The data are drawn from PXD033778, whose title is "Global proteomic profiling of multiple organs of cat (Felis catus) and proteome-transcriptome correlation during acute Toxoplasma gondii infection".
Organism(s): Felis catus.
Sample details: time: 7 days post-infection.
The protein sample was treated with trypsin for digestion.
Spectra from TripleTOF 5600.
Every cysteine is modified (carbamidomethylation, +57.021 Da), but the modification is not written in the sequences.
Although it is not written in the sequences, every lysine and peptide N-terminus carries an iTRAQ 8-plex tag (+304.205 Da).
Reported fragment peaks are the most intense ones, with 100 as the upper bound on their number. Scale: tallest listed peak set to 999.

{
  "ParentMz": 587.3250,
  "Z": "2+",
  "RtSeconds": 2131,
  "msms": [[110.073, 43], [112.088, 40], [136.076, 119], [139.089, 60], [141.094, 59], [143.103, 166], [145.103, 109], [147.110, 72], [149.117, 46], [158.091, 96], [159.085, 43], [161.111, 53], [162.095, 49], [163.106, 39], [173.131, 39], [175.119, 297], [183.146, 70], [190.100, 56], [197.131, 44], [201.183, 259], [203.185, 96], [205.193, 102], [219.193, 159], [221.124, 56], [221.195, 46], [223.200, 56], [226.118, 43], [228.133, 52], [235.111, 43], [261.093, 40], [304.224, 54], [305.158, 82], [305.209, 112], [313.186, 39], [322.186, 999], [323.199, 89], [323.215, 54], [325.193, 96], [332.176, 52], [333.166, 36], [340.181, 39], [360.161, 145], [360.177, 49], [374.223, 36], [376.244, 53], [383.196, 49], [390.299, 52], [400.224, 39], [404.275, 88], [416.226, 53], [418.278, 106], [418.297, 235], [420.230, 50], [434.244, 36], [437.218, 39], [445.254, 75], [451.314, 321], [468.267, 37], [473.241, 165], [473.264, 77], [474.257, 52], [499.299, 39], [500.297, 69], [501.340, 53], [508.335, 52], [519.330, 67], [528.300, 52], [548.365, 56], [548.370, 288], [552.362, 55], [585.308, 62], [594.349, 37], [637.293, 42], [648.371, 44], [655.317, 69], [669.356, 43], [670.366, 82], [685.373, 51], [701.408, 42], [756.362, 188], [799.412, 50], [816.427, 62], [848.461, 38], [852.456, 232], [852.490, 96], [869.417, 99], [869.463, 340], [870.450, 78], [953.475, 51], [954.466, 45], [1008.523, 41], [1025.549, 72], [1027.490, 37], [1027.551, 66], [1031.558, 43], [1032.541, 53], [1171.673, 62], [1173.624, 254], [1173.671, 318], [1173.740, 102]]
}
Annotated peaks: 112.09 (R-NH3 immonium) | 158.09 (y1-NH3) | 175.12 (y1) | 305.16 (y2-NH3) | 322.19 (y2) | 390.30 (a1) | 418.30 (b1) | 437.22 (y3) | 501.34 (b2-H2O) | 655.32 (y5) | 756.36 (y6) | 852.49 (b5)
Match: ITFADFR
Estimated probability: 99%
Precursor mass error: -12.1 ppm
Intensity explained: 24%
Cleavages seen: 5 of 6
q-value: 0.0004
From protein: Lysophosphatidylcholine acyltransferase 1 (LPCAT1, A0ABI7VPJ7)
Taxon: Felis catus
Neutral mass: 1172.635 Da